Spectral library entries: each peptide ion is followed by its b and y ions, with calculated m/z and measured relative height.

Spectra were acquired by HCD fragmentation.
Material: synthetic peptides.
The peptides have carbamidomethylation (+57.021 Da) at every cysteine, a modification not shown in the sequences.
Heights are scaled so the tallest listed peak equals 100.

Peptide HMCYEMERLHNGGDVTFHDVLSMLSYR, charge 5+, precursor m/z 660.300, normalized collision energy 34
{175.119, 76} [y1]
{269.107, 54} [b2]
{338.182, 34} [y2]
{425.214, 96} [y3]
{429.137, 15} [b3]
{463.195, 10} [b10+++]
{501.209, 49} [b11+++]
{520.216, 15} [b12+++]
{538.298, 90} [y4]
{569.217, 23} [b8++]
{577.566, 56} [b14+++]
{610.808, 30} [y10++]
{669.339, 52} [y5]
{694.289, 36} [b10++]
{756.371, 100} [y6]
{777.323, 62} [b19+++]
{784.401, 15} [y13++]
{810.346, 14} [b20+++]
{869.455, 83} [y7]
{968.523, 33} [y8]
{1083.550, 34} [y9]

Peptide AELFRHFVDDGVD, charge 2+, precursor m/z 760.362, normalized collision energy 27
{134.045, 2} [y1]
{201.087, 10} [b2]
{233.113, 6} [y2]
{290.135, 3} [y3]
{314.171, 5} [b3]
{377.703, 3} [b6++]
{405.162, 2} [y4]
{451.238, 8} [b7++]
{500.772, 11} [b8++]
{520.189, 3} [y5]
{558.285, 16} [b9++]
{615.799, 49} [b10++]
{617.341, 7} [b5]
{619.257, 3} [y6]
{644.309, 100} [b11++]
{660.323, 6} [y11++]
{693.844, 40} [b12++]
{724.844, 2} [y12++]
{754.399, 11} [b6]
{766.325, 2} [y7]
{901.468, 10} [b7]
{903.384, 5} [y8]
{1000.536, 13} [b8]
{1059.485, 3} [y9]
{1115.563, 6} [b9]
{1206.554, 2} [y10]
{1230.590, 3} [b10]
{1287.612, 11} [b11]

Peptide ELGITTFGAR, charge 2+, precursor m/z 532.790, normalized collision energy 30
{175.119, 3} [y1]
{243.134, 9} [b2]
{246.156, 1} [y2]
{300.155, 12} [b3]
{303.178, 8} [y3]
{326.674, 1} [y6++]
{413.239, 1} [b4]
{450.246, 14} [y4]
{468.269, 1} [y9++]
{514.287, 1} [b5]
{551.294, 26} [y5]
{652.341, 100} [y6]
{765.425, 6} [y7]
{822.447, 54} [y8]
{935.531, 1} [y9]

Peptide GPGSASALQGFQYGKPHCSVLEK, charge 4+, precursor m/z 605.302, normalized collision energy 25
{147.113, 12} [y1]
{155.081, 29} [b2]
{212.103, 10} [b3]
{299.135, 12} [b4]
{370.172, 14} [b5]
{439.892, 5} [y11+++]
{482.578, 6} [y12+++]
{485.245, 11} [y8++]
{528.241, 22} [b7]
{531.601, 10} [y13+++]
{550.608, 20} [y14+++]
{577.803, 37} [y10++]
{593.294, 24} [y15+++]
{630.989, 10} [y16+++]
{641.325, 15} [b8]
{654.668, 18} [y17+++]
{659.335, 66} [y11++]
{683.679, 27} [y18+++]
{707.358, 44} [y19+++]
{723.364, 52} [y12++]
{735.371, 8} [y6]
{736.369, 18} [y20+++]
{755.376, 100} [y21+++]
{769.384, 17} [b9]
{796.898, 18} [y13++]
{825.409, 79} [y14++]
{826.405, 54} [b10]
{889.438, 18} [y15++]